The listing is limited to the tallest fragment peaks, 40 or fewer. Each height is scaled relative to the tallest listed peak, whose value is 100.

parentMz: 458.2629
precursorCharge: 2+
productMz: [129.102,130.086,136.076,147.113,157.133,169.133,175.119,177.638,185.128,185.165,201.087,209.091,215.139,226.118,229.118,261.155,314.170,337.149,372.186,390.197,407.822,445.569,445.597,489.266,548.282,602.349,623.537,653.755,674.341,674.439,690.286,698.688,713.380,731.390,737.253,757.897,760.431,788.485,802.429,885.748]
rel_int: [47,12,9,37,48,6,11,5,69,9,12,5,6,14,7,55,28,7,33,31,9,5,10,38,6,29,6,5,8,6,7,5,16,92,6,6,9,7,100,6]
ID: IAELVENK (confident)
Modified residues: none
Elemental formula: C40H70N10O14
Observed mass: 914.511 Da
Residues the ladder does not order: none
Identified fragments:
129.102: y(1)-H2O
130.086: y(1)-NH3
147.113: y(1)
157.133: a(2)
185.128: b(2)
201.087: int. AE
229.118: int. VE
261.155: y(2)
314.170: b(3)
372.186: y(3)-H2O
390.197: y(3)
489.266: y(4)
602.349: y(5)
713.380: y(6)-H2O
731.390: y(6)
802.429: y(7)

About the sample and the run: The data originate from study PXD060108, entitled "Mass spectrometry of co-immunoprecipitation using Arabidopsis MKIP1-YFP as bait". Derived from Arabidopsis thaliana. Soluble leaf proteins immunoprecipitated with anti-YFP µMACS beads; TCA precipitation, microwave trypsin digestion, optional Phoenix cleanup; nanoAcquity C18 90-min gradient, Q Exactive DDA top12 HCD; MaxQuant. Recorded for this sample: strain: Col-0; extract: anti-YFP co-immunoprecipitate. Proteolysis was carried out with trypsin. Recorded on Q Exactive. Fragments with a clear isotope pattern were recalculated as singly charged ions.